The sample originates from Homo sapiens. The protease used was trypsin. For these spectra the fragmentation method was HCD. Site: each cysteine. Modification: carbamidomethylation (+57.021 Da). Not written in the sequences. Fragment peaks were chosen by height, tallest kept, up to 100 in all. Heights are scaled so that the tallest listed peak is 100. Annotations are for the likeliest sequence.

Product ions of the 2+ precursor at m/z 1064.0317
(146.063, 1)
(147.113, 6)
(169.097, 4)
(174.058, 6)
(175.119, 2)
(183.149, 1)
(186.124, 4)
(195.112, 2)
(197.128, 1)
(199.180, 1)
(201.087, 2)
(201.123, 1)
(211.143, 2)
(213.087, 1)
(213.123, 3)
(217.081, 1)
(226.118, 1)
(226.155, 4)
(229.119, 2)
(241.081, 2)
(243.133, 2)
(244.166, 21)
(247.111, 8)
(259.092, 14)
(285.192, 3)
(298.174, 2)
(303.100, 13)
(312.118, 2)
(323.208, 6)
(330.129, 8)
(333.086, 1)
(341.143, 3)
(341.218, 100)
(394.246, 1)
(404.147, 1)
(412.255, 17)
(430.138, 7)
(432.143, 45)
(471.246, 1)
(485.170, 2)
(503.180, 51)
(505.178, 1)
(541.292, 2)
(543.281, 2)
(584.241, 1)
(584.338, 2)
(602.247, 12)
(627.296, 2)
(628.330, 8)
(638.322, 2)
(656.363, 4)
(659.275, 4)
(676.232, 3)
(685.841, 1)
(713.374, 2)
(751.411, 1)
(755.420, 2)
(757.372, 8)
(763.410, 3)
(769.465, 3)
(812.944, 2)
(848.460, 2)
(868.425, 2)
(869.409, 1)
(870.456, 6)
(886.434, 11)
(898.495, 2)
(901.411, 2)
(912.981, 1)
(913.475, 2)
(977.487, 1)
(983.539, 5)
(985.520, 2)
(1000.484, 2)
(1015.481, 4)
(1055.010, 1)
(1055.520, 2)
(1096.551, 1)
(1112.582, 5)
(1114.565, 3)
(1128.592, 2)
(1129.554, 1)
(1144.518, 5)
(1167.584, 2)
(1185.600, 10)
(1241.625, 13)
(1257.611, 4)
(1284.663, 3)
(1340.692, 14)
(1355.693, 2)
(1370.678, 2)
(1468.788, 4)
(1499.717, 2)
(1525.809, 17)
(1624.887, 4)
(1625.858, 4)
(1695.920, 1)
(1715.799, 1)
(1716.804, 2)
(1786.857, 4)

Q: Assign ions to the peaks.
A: 146.063 = a1, 147.113 = y1, 169.097 = internal AP, 174.058 = b1, 186.124 = internal GK, 195.112 = internal PP, 201.087 = internal EA, 201.123 = internal VE-CO, 217.081 = internal ES, 226.155 = y2-H2O, 229.119 = internal VE, 241.081 = internal EE-H2O, 243.133 = internal EL, 244.166 = y2, 259.092 = internal EE, 285.192 = internal VGK, 303.100 = b2, 312.118 = internal EEA-H2O, 323.208 = y3-H2O, 330.129 = internal EEA, 341.218 = y3, 394.246 = y4-H2O, 404.147 = a3, 412.255 = y4, 432.143 = b3, 471.246 = internal VEEL, 485.170 = b4-H2O, 503.180 = b4, 541.292 = y5, 584.241 = b5-H2O, 602.247 = b5, 628.330 = y6, 659.275 = b6, 685.841 = b12 2+, 757.372 = y7, 763.410 = y14 2+, 812.944 = y15 2+, 848.460 = y16 2+, 868.425 = b8-H2O, 869.409 = b8-NH3, 870.456 = y8, 886.434 = b8, 912.981 = y17 2+, 913.475 = y17 2+ iso1, 983.539 = y9, 1015.481 = b9, 1055.520 = precursor-NH3 2+, 1112.582 = y10, 1144.518 = b10, 1241.625 = y11, 1257.611 = b11, 1340.692 = y12, 1370.678 = b12, 1468.788 = y13, 1499.717 = b13, 1525.809 = y14, 1624.887 = y15, 1695.920 = y16, 1715.799 = b15, 1716.804 = b15 iso1

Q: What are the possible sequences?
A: (+42.01)-MEEAVGKVEELIESEAPPK (prob. 99%)

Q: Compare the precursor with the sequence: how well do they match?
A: Calculated m/z 1064.0299 implies an error of +1.7 ppm.

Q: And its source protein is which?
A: Protein ARK2N (ARK2N, Q96B23), residues 3 to 21.

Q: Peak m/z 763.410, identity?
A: At m/z 763.410: y14 2+, corresponding to the last 14 residues (GKVEELIESEAPPK), charge 2+.